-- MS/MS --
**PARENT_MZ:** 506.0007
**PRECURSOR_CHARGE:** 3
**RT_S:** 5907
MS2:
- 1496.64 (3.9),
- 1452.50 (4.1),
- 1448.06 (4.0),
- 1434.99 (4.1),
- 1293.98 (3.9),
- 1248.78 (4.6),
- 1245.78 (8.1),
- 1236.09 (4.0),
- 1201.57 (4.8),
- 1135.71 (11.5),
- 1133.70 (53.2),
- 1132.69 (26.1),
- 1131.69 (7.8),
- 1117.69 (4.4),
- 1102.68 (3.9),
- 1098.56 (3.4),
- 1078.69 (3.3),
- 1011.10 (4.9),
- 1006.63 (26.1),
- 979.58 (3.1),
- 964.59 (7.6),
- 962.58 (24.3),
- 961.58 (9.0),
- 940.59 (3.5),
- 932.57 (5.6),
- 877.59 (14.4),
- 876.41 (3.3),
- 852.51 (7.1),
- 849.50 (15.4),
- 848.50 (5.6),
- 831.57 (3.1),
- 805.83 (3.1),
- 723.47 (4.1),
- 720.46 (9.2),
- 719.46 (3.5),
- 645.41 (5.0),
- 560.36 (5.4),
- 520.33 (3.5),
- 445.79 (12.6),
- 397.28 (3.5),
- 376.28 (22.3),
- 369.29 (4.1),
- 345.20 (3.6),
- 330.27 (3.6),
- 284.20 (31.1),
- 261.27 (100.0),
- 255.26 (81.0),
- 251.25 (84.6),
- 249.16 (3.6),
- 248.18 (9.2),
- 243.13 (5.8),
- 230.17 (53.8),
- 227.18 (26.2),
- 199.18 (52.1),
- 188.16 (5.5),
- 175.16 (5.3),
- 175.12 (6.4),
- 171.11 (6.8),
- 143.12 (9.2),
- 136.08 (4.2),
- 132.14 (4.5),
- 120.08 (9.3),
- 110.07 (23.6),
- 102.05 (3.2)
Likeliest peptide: ILGLIESGK[TMT6plex]K[TMT6plex] (near certain, 99%)
Calculated mass: 1514.9802 Da
Precursor error: +0.1 ppm
Share of listed intensity explained: 28%
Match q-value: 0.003
Source protein: aldehyde dehydrogenase (NAD(+)) (MGAL_10B092380B, A0A8B6DV58)
Residues: 180-189
Taxon: Mytilus galloprovincialis
Residues the ladder does not order: S7-K9
Ion assignments: 230.17 = tag ion, 199.18 = a2, 284.20 = b3, 227.18 = b2, 1006.63 = y5, 376.28 = y1, 877.59 = y4, 560.36 = y6^2+, 645.41 = y8^2+, 369.29 = a4, 1102.68 = y6-NH3, 397.28 = b4, 102.05 = immonium E

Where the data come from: In terms of species, the sample is from Mytilus galloprovincialis. Proteolysis: trypsin. Data acquired on LTQ Orbitrap Elite.